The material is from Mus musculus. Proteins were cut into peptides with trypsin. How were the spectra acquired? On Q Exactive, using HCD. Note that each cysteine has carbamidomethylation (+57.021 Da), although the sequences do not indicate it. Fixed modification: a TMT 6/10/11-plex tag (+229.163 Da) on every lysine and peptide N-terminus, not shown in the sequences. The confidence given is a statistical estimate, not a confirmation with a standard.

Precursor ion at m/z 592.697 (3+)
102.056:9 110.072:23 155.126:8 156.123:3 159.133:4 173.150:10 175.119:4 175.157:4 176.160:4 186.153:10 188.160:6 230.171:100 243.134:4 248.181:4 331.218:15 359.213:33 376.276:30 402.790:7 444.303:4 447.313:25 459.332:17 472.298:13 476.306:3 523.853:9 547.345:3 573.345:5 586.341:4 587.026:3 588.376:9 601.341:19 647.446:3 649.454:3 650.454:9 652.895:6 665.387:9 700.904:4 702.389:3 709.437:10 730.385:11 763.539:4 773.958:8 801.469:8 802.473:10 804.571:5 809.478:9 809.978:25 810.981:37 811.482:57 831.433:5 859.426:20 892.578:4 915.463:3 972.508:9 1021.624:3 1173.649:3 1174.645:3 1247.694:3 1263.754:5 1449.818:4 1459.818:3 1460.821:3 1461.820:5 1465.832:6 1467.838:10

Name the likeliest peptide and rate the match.
Q[+0.9840]LEEEIKAK
Estimated confidence: 0.99
Not ruled out: none found

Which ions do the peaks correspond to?
102.06 -> immonium E, 230.17 -> cleaved tag, 331.22 -> a1, 359.21 -> b1, 376.28 -> y1, 402.79 -> y3^2+, 444.30 -> a2, 447.31 -> y2, 459.33 -> y4^2+, 472.30 -> b2, 523.85 -> y5^2+, 573.35 -> a3, 587.03 -> p-17^3+, 588.38 -> y6^2+, 601.34 -> b3, 652.90 -> y7^2+, 665.39 -> b7^2+, 700.90 -> b8^2+, 702.39 -> a4, 709.44 -> y8^2+, 730.39 -> b4, 804.57 -> y3, 831.43 -> a5, 859.43 -> b5, 972.51 -> b6

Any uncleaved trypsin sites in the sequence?
Yes, 1: after K7.

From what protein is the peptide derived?
Myosin-1 (Myh1, Q5SX40), residues 1325 to 1333.

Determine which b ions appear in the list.
b1, b2, b3, b4, b5, b6, b7 and b8.